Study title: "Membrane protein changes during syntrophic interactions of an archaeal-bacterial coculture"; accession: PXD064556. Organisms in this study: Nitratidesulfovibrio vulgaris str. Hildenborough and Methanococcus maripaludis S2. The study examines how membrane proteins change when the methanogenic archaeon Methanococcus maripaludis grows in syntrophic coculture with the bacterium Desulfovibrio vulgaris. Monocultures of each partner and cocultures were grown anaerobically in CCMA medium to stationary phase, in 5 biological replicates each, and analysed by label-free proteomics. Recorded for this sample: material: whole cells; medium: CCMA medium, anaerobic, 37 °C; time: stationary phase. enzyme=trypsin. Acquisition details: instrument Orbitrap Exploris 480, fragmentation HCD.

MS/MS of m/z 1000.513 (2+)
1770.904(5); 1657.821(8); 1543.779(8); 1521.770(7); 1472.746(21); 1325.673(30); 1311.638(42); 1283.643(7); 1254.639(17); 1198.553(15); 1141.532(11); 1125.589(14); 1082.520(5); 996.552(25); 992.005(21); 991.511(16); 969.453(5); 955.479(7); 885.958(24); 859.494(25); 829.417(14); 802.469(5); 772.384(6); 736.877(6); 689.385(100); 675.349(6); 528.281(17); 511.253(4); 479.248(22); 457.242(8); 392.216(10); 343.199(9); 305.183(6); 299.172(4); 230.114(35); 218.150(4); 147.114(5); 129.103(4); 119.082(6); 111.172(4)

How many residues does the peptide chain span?
It contains 19 residues.

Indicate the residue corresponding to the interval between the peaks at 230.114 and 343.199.
Between the peaks lies a gap of 113.085, matching leucine or isoleucine (L/I), for which the residue mass is 113.084.

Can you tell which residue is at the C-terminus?
K = lysine.

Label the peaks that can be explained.
| m/z | ion |
|---|---|
| 147.114 | y1 +K |
| 218.150 | y2 +A |
| 305.183 | y3 +S |
| 392.216 | y4 +S |
| 479.248 | y5 +S |
| 689.385 | y7 +PI |
| 802.469 | y8 +I |
| 859.494 | y9 +G |
| 996.552 | y10 +H |
| 1125.589 | y11 +E |
| 1254.639 | y12 +E |
| 1325.673 | y13 +A |
| 1472.746 | y14 +F |
| 736.877 | y14++ |
| 1543.779 | y15 +A |
| 1657.821 | y16 +N |
| 829.417 | y16++ |
| 1770.904 | y17 +L |
| 885.958 | y17++ |
| 230.114 | b2 +TQ |
| 343.199 | b3 +L |
| 457.242 | b4 +N |
| 528.281 | b5 +A |
| 675.349 | b6 +F |
| 1141.532 | b10 |
| 1198.553 | b11 +G |
| 1311.638 | b12 +I |
| 1521.770 | b14 +PI |
| 129.103 | y1-H2O |
| 511.253 | b5-NH3 |
| 1283.643 | a12 |
| 991.511 | precursor-H2O++ |
| 992.005 | precursor-NH3++ |
| 299.172 | LNA internal |

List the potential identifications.
TQLNAFAEEHGIPISSSAK (0.99)

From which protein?
Argininosuccinate synthase (argG, P61522, Nitratidesulfovibrio vulgaris), residues 155 to 173.

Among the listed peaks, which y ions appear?
y1, y2, y3, y4, y5, y7, y8, y9, y10, y11, y12, y13, y14, y15, y16 and y17.

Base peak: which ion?
m/z 689.385: y7, the last 7 residues (PISSSAK), charge 1+.